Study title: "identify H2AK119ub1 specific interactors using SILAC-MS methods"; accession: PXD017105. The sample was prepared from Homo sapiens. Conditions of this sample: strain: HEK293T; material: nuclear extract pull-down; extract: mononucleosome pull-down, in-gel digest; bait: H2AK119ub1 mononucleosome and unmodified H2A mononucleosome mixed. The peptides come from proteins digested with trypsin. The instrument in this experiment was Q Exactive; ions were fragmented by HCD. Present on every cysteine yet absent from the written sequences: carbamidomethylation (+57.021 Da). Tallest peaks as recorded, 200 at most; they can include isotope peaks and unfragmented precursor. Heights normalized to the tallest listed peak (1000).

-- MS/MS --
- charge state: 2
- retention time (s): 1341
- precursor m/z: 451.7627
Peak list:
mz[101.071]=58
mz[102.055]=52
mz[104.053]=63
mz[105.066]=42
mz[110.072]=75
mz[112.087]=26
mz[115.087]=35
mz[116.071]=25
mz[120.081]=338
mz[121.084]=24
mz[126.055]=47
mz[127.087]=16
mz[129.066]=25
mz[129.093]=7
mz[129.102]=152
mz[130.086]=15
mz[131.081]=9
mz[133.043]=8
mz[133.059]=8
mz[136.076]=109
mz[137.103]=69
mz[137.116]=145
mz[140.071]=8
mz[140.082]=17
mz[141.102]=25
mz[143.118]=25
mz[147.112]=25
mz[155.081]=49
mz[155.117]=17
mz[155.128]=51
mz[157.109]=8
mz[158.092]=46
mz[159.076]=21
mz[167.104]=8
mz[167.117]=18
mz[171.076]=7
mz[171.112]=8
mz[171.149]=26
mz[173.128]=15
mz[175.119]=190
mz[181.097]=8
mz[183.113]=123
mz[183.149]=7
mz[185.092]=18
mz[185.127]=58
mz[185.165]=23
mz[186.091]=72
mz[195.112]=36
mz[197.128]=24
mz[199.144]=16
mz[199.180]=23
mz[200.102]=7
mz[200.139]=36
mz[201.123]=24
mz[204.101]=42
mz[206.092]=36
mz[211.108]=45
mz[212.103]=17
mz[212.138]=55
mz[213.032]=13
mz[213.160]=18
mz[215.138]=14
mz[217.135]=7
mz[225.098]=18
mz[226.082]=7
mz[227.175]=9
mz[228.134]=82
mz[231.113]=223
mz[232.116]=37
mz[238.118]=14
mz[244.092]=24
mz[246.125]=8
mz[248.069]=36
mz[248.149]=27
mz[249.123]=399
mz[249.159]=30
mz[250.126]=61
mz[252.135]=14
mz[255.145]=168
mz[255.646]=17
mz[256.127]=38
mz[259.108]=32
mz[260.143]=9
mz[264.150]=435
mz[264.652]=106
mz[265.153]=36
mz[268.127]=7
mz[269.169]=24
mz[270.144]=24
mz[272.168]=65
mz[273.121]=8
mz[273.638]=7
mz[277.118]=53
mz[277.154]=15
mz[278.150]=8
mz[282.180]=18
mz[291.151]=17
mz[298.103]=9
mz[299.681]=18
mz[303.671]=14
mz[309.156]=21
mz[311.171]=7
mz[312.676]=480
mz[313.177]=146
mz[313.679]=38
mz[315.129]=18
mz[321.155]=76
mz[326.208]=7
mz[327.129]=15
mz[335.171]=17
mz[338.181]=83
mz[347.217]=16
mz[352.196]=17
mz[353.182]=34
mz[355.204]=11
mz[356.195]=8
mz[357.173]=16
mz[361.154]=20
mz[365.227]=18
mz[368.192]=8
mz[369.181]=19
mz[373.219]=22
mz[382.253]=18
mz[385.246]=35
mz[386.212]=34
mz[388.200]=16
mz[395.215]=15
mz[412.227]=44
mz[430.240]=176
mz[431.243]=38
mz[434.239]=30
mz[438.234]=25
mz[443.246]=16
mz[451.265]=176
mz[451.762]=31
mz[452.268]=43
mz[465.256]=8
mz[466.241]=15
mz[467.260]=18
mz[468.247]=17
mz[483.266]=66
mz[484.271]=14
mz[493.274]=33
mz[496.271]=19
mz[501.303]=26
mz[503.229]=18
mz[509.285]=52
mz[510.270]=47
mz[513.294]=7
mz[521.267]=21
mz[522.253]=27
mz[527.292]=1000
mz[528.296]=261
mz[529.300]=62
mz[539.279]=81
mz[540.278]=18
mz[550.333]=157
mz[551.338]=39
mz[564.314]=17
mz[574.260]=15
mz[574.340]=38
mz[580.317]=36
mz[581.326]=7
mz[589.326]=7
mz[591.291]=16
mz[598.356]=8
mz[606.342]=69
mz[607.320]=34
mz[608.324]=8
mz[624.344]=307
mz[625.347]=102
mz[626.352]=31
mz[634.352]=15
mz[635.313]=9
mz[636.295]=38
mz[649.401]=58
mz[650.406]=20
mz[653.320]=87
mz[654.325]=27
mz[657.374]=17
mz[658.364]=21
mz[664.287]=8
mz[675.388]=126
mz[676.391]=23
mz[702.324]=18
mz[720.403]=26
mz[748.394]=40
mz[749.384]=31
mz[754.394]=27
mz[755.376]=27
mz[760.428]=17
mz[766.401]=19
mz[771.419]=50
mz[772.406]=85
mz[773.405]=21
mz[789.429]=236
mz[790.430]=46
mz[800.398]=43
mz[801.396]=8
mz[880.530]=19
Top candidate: TGPPPALGGK[Label:13C(6)15N(2)] (long shot)
Explained peaks:
155.128 → y(1)
269.169 → y(3)
382.253 → y(4)
550.333 → y(6)
159.076 → b(2)
256.127 → b(3)
353.182 → b(4)
521.267 → b(6)
634.352 → b(7)
748.394 → b(9)
137.116 → y(1)-H2O
365.227 → y(4)-NH3
238.118 → b(3)-H2O
335.171 → b(4)-H2O
131.081 → a(2)
228.134 → a(3)
493.274 → a(6)
720.403 → a(9)
443.246 → prec-NH3++
451.762 → prec++
551.338 → y(6) isotope